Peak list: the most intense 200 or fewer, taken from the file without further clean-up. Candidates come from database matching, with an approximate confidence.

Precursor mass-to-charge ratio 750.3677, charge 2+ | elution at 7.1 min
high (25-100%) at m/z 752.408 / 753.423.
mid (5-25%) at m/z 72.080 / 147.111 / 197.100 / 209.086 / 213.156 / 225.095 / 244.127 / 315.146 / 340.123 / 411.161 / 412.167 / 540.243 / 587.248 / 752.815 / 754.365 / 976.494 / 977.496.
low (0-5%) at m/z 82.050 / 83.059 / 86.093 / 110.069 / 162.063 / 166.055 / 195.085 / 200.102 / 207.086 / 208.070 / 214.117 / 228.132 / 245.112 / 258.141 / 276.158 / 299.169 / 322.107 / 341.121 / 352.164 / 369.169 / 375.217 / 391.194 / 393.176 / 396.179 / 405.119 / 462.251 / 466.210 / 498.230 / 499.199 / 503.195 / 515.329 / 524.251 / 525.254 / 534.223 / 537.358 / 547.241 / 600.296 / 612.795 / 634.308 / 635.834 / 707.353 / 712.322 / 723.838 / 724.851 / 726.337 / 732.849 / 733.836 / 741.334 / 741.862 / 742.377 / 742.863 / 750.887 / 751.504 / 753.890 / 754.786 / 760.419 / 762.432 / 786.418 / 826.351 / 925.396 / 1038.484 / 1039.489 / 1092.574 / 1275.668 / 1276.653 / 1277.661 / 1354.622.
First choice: SHDALSENALSVEK
Confidence: confident
Could also be: -
Modified residues: none | Calculated mass: 1498.7264 Da | Share of listed intensity explained: 30% | Source protein: Large ribosomal subunit protein bL32 (rpmF, Q88LL9) | Order not shown by the fragments: S1-H2, S6-E7, N8-A9
Explained peaks: 340.12 is b3; 225.10 is b2; 411.16 is b4; 976.49 is y9; 147.11 is y1; 197.10 is a2; 72.08 is imm. V; 977.50 is y9 iso1; 412.17 is b4 iso1; 524.25 is b5; 276.16 is y2; 1038.48 is b10; 741.86 is precursor-NH3++; 258.14 is y2-H2O; 1275.67 is y12; 462.25 is y4; 375.22 is y3; 925.40 is b9; 299.17 is internal NAL; 110.07 is imm. H; 612.80 is b12++; 760.42 is y7; 1039.49 is b10 iso1; 207.09 is b2-H2O; 525.25 is b5 iso1

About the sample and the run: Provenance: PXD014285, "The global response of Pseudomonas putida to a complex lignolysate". Organism(s): Pseudomonas putida KT2440. Sample details: strain: KT2440; material: cell pellet; time: 10 hours. Protease for the digest: trypsin. Instrument of acquisition: 6550 iFunnel Q-TOF LC/MS.